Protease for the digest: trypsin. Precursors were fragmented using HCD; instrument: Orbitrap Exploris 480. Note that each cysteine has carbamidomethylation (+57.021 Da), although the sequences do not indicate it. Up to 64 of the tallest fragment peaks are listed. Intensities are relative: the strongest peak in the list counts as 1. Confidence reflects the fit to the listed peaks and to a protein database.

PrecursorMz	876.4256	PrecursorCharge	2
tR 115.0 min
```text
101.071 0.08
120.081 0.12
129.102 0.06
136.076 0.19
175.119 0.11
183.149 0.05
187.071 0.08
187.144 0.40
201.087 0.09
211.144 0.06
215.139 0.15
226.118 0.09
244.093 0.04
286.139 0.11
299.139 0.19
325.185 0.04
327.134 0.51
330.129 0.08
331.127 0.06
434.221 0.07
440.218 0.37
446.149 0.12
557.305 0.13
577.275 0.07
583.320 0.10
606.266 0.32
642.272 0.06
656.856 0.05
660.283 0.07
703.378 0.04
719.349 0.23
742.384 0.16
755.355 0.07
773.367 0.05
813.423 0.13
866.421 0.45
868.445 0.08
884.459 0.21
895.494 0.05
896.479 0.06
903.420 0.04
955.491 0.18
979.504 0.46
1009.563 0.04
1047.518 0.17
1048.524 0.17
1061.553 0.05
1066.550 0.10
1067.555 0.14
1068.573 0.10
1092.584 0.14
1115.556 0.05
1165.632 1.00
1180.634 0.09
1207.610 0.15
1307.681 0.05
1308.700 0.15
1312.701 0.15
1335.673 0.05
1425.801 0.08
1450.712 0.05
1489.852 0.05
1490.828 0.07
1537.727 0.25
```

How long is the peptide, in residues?
It has 15 residues.

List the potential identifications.
1) TISDQDILFLGDCVR (90%)

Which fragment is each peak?
101.071  Q immonium
120.081  F immonium
175.119  y1+
187.144  a2+
215.139  b2+
286.139  LGD internal
331.127  SDQ internal
434.221  y3+
446.149  SDQD internal
606.266  y5+
642.272  b6-H2O+
660.283  b6+
719.349  y6+
755.355  b7-H2O+
773.367  b7+
866.421  y7+
868.445  b8-H2O+
979.504  y8+
1092.584  y9+
1207.610  y10+
1335.673  y11+
1450.712  y12+
1537.727  y13+

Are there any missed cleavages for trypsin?
Zero missed sites.